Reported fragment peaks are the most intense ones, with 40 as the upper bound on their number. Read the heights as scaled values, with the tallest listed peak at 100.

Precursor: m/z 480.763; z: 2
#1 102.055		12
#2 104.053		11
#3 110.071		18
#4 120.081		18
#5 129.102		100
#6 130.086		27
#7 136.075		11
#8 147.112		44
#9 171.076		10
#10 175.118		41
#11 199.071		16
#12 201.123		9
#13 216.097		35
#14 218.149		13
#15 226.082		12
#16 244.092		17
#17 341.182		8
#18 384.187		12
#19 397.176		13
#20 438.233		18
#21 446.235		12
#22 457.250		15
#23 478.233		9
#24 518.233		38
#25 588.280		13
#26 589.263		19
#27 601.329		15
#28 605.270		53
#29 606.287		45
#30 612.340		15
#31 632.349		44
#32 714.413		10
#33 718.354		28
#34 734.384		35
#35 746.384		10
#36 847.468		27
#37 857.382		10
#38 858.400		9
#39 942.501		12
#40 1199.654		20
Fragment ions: [(102.055, "E immonium"), (104.053, "M immonium"), (129.102, "y1-H2O+"), (130.086, "y1-NH3+"), (147.112, "y1+"), (201.123, "y2-NH3+"), (218.149, "y2+"), (478.233, "y4+"), (588.280, "y5-H2O+"), (589.263, "y5-NH3+"), (606.287, "y5+"), (734.384, "y6+"), (847.468, "y7+")]
ID: (ac)-ALKQEMAK (prob. 99%)
PTMs: acetylation on the N-terminus | Elemental formula: C41H73N11O13S | Calculated monoisotopic mass: 959.5110 Da | Bonds covered: 6 of 7 | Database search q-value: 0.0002 | Protein: Ethylmalonyl-CoA decarboxylase (ECHDC1, Q9NTX5) | Position in protein: 2-9 | Taxon: Homo sapiens | Observed mass: 959.511 Da | Order not shown by the fragments: E5-M6

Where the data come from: Sample origin: Homo sapiens. Proteins were proteolysed with trypsin. The mass spectrometer was Q Exactive. Fragment peaks have been charge-reduced to 1+ wherever their charge could be determined.